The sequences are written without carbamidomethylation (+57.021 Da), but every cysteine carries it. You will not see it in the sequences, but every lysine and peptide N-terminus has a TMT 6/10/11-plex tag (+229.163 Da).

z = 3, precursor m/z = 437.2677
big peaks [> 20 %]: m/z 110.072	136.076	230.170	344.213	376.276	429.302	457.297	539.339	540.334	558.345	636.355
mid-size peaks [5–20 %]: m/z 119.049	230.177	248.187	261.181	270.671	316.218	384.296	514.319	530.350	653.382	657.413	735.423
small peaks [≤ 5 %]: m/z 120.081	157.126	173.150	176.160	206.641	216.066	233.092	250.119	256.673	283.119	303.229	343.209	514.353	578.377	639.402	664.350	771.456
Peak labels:
ion	m/z
y1 +K	376.276
y2 +Y	539.339
y3 +N	653.382
b1 +N	344.213
b2 +L	457.297
b3 +T	558.345
b4 +V	657.413
b5 +N	771.456
y3-NH3	636.355
y4-NH3	735.423
b3-H2O	540.334
b4-H2O	639.402
a1	316.218
a2	429.302
a3	530.350
Imm-Y	136.076
tag ion	230.170
Ranked matches:
#1 NLTVNYK (prob. 0.99)
Molecular formula: C54[13C]8H102N12[15N]2O16; Theoretical neutral mass: 1308.7807 Da; Explained intensity: 76%; Bonds covered: 6 of 6; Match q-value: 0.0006; From protein: Sulfide:quinone oxidoreductase, mitochondrial (SQOR, Q9Y6N5); Position in protein: 254-260; Organism: Homo sapiens; Observed mass: 1308.781 Da; Order taken from the database: none

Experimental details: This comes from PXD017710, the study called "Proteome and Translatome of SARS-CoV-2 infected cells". Organism of origin: Homo sapiens. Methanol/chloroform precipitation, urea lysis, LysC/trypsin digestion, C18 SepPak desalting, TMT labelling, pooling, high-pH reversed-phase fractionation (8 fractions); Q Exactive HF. Conditions of this sample: run type: fraction series; material: cells; fraction: 6. The digest was prepared with trypsin. Spectra from Q Exactive HF, fragmentation method HCD.